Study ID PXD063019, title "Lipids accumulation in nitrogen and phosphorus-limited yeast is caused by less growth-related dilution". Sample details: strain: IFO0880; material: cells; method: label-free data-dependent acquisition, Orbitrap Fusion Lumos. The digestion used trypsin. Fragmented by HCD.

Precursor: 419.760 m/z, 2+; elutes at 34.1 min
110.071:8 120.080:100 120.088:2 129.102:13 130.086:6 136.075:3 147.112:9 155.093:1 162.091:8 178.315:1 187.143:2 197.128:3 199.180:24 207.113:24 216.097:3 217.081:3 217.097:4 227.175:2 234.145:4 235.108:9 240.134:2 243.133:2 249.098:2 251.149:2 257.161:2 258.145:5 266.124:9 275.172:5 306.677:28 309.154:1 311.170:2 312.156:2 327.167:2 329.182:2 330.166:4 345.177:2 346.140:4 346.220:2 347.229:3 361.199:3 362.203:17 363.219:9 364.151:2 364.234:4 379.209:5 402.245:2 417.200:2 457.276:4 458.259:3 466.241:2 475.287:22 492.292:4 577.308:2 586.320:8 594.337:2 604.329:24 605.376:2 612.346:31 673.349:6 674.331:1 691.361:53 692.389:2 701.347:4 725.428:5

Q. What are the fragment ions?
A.
y1+	147.112
y2+	234.145
y3+	347.229
y4+	475.287
y5+	612.346
y5++	306.677
y6+	725.428
y6++	363.219
b2+	227.175
b3+	364.234
b4+	492.292
b5+	605.376
y1-H2O+	129.102
y1-NH3+	130.086
y4-H2O+	457.276
y4-NH3+	458.259
y5-H2O+	594.337
b3-H2O+	346.220
a2+	199.180
int. QLS-H2O	311.170
int. QLS	329.182
int. IHQ	379.209
int. HQLS	466.241
imm(H)	110.071

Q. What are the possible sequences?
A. LIHQLSK
ID confidence: firm

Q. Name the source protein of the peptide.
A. Ribosome biogenesis protein ERB1 (ERB1, A0A511KB76, Rhodotorula toruloides), residues 686 to 692; the same sequence is also encoded elsewhere (other genes: 1).

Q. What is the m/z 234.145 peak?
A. Ion: y2+. m/z: 234.145. Corresponds to the last 2 residues (SK), charge 1+.

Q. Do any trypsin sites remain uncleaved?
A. No missed cleavages.

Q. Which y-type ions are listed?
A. y1, y2, y3, y4, y5 and y6.